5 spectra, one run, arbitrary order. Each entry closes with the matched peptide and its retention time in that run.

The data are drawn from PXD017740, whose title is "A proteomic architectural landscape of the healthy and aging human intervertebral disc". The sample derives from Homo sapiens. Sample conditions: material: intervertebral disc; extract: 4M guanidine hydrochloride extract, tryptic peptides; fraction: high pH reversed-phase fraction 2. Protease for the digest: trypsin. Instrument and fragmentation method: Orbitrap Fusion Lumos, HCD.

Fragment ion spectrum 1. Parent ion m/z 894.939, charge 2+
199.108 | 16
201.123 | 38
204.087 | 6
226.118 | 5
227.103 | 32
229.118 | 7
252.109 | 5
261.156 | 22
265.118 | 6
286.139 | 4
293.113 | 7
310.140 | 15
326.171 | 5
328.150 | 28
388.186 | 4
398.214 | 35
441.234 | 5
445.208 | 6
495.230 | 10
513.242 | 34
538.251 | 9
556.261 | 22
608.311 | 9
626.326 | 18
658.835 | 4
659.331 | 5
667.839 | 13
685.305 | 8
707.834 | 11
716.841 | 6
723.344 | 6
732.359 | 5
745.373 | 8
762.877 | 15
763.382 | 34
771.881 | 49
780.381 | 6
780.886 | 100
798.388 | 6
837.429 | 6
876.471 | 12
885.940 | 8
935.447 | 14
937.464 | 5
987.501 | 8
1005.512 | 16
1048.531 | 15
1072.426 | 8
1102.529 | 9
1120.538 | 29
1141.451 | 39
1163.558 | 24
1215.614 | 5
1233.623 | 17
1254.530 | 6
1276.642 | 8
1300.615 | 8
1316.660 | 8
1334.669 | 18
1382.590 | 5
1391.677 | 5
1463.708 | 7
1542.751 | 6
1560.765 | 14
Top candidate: DLPETLN[Deamidated]ELHLDHNK (confidence 99%)
Fragment matches:
199.108 | 16 "internal PE-CO"
201.123 | 38 "a2"
204.087 | 6 "none"
226.118 | 5 "none"
227.103 | 32 "internal PE"
229.118 | 7 "b2"
252.109 | 5 "internal HN"
261.156 | 22 "y2"
265.118 | 6 "none"
286.139 | 4 "none"
293.113 | 7 "none"
310.140 | 15 "internal PET-H2O"
326.171 | 5 "b3"
328.150 | 28 "internal PET"
388.186 | 4 "none"
398.214 | 35 "y3"
441.234 | 5 "internal LPET"
445.208 | 6 "none"
495.230 | 10 "y4-H2O"
513.242 | 34 "y4"
538.251 | 9 "b5-H2O"
556.261 | 22 "b5"
608.311 | 9 "y5-H2O"
626.326 | 18 "y5"
658.835 | 4 "y11-H2O^2"
659.331 | 5 "y11-NH3^2"
667.839 | 13 "y11^2"
685.305 | 8 "internal PETLN[Deamidated]E"
707.834 | 11 "none"
716.841 | 6 "none"
723.344 | 6 "none"
732.359 | 5 "y12^2"
745.373 | 8 "y6-H2O"
762.877 | 15 "none"
763.382 | 34 "y6"
771.881 | 49 "y13-H2O^2"
780.381 | 6 "none"
780.886 | 100 "y13^2"
798.388 | 6 "none"
837.429 | 6 "y14^2"
876.471 | 12 "y7"
885.940 | 8 "prec-H2O^2"
935.447 | 14 "none"
937.464 | 5 "none"
987.501 | 8 "y8-H2O"
1005.512 | 16 "y8"
1048.531 | 15 "none"
1072.426 | 8 "none"
1102.529 | 9 "y9-H2O"
1120.538 | 29 "y9"
1141.451 | 39 "none"
1163.558 | 24 "b10"
1215.614 | 5 "y10-H2O"
1233.623 | 17 "y10"
1254.530 | 6 "none"
1276.642 | 8 "b11"
1300.615 | 8 "none"
1316.660 | 8 "y11-H2O"
1334.669 | 18 "y11"
1382.590 | 5 "none"
1391.677 | 5 "b12"
1463.708 | 7 "y12"
1542.751 | 6 "y13-H2O"
1560.765 | 14 "y13"
RT: 90.9 min

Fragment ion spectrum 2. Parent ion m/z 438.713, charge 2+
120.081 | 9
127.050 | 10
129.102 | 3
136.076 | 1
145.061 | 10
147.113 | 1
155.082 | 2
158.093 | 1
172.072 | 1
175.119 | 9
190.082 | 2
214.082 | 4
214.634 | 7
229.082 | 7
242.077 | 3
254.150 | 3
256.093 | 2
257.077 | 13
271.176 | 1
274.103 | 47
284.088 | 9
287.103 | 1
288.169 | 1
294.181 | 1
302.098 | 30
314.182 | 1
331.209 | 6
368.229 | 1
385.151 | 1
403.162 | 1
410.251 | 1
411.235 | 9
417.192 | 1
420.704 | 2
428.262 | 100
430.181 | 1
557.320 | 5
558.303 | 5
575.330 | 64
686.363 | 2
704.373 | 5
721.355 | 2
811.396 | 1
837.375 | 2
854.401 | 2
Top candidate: [Carbamidomethyl]-DEFPGVR (confidence 85%); D[Carbamidomethyl]EFPGVR (confidence 5%)
Fragment matches under the best match:
120.081 | 9 "Imm-F"
127.050 | 10 "none"
129.102 | 3 "none"
136.076 | 1 "none"
145.061 | 10 "a1"
147.113 | 1 "none"
155.082 | 2 "internal PG"
158.093 | 1 "y1-NH3"
172.072 | 1 "none"
175.119 | 9 "y1"
190.082 | 2 "none"
214.082 | 4 "none"
214.634 | 7 "y4^2"
229.082 | 7 "none"
242.077 | 3 "none"
254.150 | 3 "internal PGV"
256.093 | 2 "none"
257.077 | 13 "none"
271.176 | 1 "none"
274.103 | 47 "a2"
284.088 | 9 "b2-H2O"
287.103 | 1 "none"
288.169 | 1 "y5^2"
294.181 | 1 "none"
302.098 | 30 "b2"
314.182 | 1 "y3-NH3"
331.209 | 6 "y3"
368.229 | 1 "none"
385.151 | 1 "none"
403.162 | 1 "none"
410.251 | 1 "y4-H2O"
411.235 | 9 "y4-NH3"
417.192 | 1 "none"
420.704 | 2 "none"
428.262 | 100 "y4"
430.181 | 1 "none"
557.320 | 5 "none"
558.303 | 5 "y5-NH3"
575.330 | 64 "y5"
686.363 | 2 "y6-H2O"
704.373 | 5 "y6"
721.355 | 2 "none"
811.396 | 1 "none"
837.375 | 2 "none"
854.401 | 2 "none"
RT: 48.1 min

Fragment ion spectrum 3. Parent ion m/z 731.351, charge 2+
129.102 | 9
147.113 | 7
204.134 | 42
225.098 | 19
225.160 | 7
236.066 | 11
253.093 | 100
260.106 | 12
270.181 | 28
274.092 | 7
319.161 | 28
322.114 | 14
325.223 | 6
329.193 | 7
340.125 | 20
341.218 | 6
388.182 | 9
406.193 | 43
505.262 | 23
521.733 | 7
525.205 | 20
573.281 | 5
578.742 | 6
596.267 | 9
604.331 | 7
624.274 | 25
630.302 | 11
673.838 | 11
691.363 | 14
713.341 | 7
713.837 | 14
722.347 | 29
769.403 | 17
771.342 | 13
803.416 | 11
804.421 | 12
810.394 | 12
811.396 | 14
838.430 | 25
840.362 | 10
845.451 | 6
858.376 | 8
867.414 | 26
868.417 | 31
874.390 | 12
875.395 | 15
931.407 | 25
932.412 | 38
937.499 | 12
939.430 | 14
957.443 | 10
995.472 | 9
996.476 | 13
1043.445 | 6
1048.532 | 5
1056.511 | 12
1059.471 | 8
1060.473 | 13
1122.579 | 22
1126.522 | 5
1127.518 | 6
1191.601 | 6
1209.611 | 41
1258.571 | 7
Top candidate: DHSGQVFSVVSN[Deamidated]GK (confidence 99%)
Fragment matches:
129.102 | 9 "y1-H2O"
147.113 | 7 "y1"
204.134 | 42 "y2"
225.098 | 19 "a2"
225.160 | 7 "none"
236.066 | 11 "none"
253.093 | 100 "b2"
260.106 | 12 "none"
270.181 | 28 "none"
274.092 | 7 "none"
319.161 | 28 "y3"
322.114 | 14 "b3-H2O"
325.223 | 6 "none"
329.193 | 7 "none"
340.125 | 20 "b3"
341.218 | 6 "none"
388.182 | 9 "y4-H2O"
406.193 | 43 "y4"
505.262 | 23 "y5"
521.733 | 7 "none"
525.205 | 20 "b5"
573.281 | 5 "none"
578.742 | 6 "none"
596.267 | 9 "none"
604.331 | 7 "y6"
624.274 | 25 "b6"
630.302 | 11 "none"
673.838 | 11 "y13^2"
691.363 | 14 "y7"
713.341 | 7 "none"
713.837 | 14 "none"
722.347 | 29 "prec-H2O^2"
769.403 | 17 "none"
771.342 | 13 "b7"
803.416 | 11 "none"
804.421 | 12 "none"
810.394 | 12 "none"
811.396 | 14 "none"
838.430 | 25 "y8"
840.362 | 10 "b8-H2O"
845.451 | 6 "none"
858.376 | 8 "b8"
867.414 | 26 "none"
868.417 | 31 "none"
874.390 | 12 "none"
875.395 | 15 "none"
931.407 | 25 "none"
932.412 | 38 "none"
937.499 | 12 "y9"
939.430 | 14 "b9-H2O"
957.443 | 10 "b9"
995.472 | 9 "none"
996.476 | 13 "none"
1043.445 | 6 "none"
1048.532 | 5 "y10-NH3"
1056.511 | 12 "b10"
1059.471 | 8 "none"
1060.473 | 13 "none"
1122.579 | 22 "y11"
1126.522 | 5 "b11-NH3"
1127.518 | 6 "b11-NH3 M+1"
1191.601 | 6 "y12-H2O"
1209.611 | 41 "y12"
1258.571 | 7 "b12"
RT: 45.6 min

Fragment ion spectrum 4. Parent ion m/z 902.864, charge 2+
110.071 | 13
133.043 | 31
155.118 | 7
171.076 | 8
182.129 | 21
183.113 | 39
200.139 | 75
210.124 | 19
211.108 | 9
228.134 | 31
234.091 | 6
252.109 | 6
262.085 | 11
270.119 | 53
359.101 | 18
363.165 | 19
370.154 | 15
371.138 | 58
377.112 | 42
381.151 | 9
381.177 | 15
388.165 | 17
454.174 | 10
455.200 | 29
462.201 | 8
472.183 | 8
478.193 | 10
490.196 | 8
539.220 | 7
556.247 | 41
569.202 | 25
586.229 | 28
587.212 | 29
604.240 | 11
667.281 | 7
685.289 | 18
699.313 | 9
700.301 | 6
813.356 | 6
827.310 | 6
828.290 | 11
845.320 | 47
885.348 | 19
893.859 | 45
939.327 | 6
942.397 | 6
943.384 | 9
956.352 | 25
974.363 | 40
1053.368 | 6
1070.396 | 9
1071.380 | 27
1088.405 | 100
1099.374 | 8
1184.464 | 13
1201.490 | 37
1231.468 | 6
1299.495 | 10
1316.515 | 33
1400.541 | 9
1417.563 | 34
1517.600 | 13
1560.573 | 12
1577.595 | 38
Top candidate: QVC[Carbamidomethyl]TDINEC[Carbamidomethyl]ETGQHN (confidence 99%)
Fragment matches:
110.071 | 13 "Imm-H"
133.043 | 31 "Imm-C(cam)"
155.118 | 7 "none"
171.076 | 8 "none"
182.129 | 21 "none"
183.113 | 39 "none"
200.139 | 75 "a2"
210.124 | 19 "b2-H2O"
211.108 | 9 "b2-NH3"
228.134 | 31 "b2"
234.091 | 6 "internal C[Carbamidomethyl]T-CO"
252.109 | 6 "y2-H2O"
262.085 | 11 "internal C[Carbamidomethyl]T"
270.119 | 53 "y2"
359.101 | 18 "internal C[Carbamidomethyl]TD-H2O"
363.165 | 19 "none"
370.154 | 15 "b3-H2O"
371.138 | 58 "b3-NH3"
377.112 | 42 "internal C[Carbamidomethyl]TD"
381.151 | 9 "y3-NH3"
381.177 | 15 "none"
388.165 | 17 "b3"
454.174 | 10 "none"
455.200 | 29 "y4"
462.201 | 8 "none"
472.183 | 8 "b4-NH3"
478.193 | 10 "none"
490.196 | 8 "internal C[Carbamidomethyl]TDI"
539.220 | 7 "y5-NH3"
556.247 | 41 "y5"
569.202 | 25 "none"
586.229 | 28 "b5-H2O"
587.212 | 29 "b5-NH3"
604.240 | 11 "b5"
667.281 | 7 "y6-H2O"
685.289 | 18 "y6"
699.313 | 9 "b6-H2O"
700.301 | 6 "b6-NH3"
813.356 | 6 "b7-H2O"
827.310 | 6 "y7-H2O"
828.290 | 11 "y7-NH3"
845.320 | 47 "y7"
885.348 | 19 "none"
893.859 | 45 "prec-H2O^2"
939.327 | 6 "none"
942.397 | 6 "b8-H2O"
943.384 | 9 "b8-NH3"
956.352 | 25 "y8-H2O"
974.363 | 40 "y8"
1053.368 | 6 "none"
1070.396 | 9 "y9-H2O"
1071.380 | 27 "y9-NH3"
1088.405 | 100 "y9"
1099.374 | 8 "none"
1184.464 | 13 "y10-NH3"
1201.490 | 37 "y10"
1231.468 | 6 "b10-H2O"
1299.495 | 10 "y11-NH3"
1316.515 | 33 "y11"
1400.541 | 9 "y12-NH3"
1417.563 | 34 "y12"
1517.600 | 13 "b13-H2O"
1560.573 | 12 "y13-NH3"
1577.595 | 38 "y13"
RT: 25.8 min

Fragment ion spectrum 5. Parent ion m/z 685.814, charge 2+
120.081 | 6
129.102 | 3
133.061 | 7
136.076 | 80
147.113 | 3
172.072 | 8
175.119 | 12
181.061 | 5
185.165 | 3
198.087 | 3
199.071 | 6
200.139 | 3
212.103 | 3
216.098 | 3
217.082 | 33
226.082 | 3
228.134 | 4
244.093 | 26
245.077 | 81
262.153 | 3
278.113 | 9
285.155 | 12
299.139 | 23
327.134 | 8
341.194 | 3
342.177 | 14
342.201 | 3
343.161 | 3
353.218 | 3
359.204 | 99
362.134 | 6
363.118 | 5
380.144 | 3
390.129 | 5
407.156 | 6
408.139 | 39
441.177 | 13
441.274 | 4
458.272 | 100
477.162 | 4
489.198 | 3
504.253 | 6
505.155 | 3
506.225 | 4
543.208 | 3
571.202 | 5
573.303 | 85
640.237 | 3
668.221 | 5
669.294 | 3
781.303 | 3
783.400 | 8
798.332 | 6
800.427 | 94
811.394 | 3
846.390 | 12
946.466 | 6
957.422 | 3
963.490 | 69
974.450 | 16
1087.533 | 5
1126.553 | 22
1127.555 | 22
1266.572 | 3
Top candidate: DQ[Deamidated]YYNIDVPSR (confidence 98%)
Fragment matches:
120.081 | 6 "none"
129.102 | 3 "none"
133.061 | 7 "none"
136.076 | 80 "Imm-Y"
147.113 | 3 "none"
172.072 | 8 "none"
175.119 | 12 "y1"
181.061 | 5 "none"
185.165 | 3 "none"
198.087 | 3 "none"
199.071 | 6 "none"
200.139 | 3 "internal NI-CO"
212.103 | 3 "none"
216.098 | 3 "none"
217.082 | 33 "a2"
226.082 | 3 "none"
228.134 | 4 "internal NI"
244.093 | 26 "none"
245.077 | 81 "b2"
262.153 | 3 "y2"
278.113 | 9 "internal YN"
285.155 | 12 "none"
299.139 | 23 "internal YY-CO"
327.134 | 8 "internal YY"
341.194 | 3 "y3-H2O"
342.177 | 14 "y3-NH3"
342.201 | 3 "none"
343.161 | 3 "internal NID"
353.218 | 3 "none"
359.204 | 99 "y3"
362.134 | 6 "none"
363.118 | 5 "none"
380.144 | 3 "a3"
390.129 | 5 "b3-H2O"
407.156 | 6 "none"
408.139 | 39 "b3"
441.177 | 13 "internal YYN"
441.274 | 4 "none"
458.272 | 100 "y4"
477.162 | 4 "none"
489.198 | 3 "none"
504.253 | 6 "none"
505.155 | 3 "none"
506.225 | 4 "internal YNID"
543.208 | 3 "a4"
571.202 | 5 "b4"
573.303 | 85 "y5"
640.237 | 3 "none"
668.221 | 5 "b5-NH3"
669.294 | 3 "none"
781.303 | 3 "b6-NH3"
783.400 | 8 "y7-NH3"
798.332 | 6 "b6"
800.427 | 94 "y7"
811.394 | 3 "none"
846.390 | 12 "none"
946.466 | 6 "y8-NH3"
957.422 | 3 "none"
963.490 | 69 "y8"
974.450 | 16 "none"
1087.533 | 5 "none"
1126.553 | 22 "y9"
1127.555 | 22 "y9 M+1"
1266.572 | 3 "none"
RT: 80.2 min